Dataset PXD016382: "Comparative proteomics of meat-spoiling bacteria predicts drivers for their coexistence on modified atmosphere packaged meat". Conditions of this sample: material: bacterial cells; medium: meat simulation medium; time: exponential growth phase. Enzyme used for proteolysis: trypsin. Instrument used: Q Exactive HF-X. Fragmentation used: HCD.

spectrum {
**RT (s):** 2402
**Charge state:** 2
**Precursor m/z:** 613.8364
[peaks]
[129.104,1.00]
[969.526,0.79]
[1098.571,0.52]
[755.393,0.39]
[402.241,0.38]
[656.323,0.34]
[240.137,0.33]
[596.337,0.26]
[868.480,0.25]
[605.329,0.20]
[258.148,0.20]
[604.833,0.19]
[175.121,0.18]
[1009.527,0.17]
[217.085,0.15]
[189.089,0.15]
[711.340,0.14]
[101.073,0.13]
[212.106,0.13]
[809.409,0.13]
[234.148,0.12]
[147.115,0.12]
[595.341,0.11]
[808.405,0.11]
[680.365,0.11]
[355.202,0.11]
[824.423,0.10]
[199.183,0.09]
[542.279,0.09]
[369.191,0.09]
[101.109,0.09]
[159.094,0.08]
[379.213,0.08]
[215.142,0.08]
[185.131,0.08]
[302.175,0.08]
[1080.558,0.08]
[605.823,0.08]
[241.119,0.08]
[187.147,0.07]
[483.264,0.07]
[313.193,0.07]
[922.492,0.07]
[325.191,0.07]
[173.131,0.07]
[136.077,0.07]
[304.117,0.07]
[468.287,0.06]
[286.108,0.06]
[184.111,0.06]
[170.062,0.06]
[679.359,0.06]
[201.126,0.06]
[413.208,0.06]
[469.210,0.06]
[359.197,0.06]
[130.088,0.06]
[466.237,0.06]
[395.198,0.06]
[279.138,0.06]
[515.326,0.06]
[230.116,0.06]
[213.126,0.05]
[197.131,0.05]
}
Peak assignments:
m/z 175.121: y1 +R
m/z 379.213: y3 +GF
m/z 542.279: y4 +Y
m/z 656.323: y5 +N
m/z 755.393: y6 +V
m/z 868.480: y7 +L
m/z 969.526: y8 +T
m/z 1098.571: y9 +E
m/z 258.148: b2 +KE
m/z 359.197: b3 +T
m/z 1080.558: y9-H2O
m/z 240.137: b2-H2O
m/z 241.119: b2-NH3
m/z 101.109: a1
m/z 604.833: precursor-H2O++
m/z 605.329: precursor-NH3++
m/z 136.077: imm(Y)
Plausible peptides:
  KETLVNYGFR, probability 0.99
Elemental formula: C56H87N15O16 | Precursor mass error: +10.4 ppm | Neutral mass: 1225.658 Da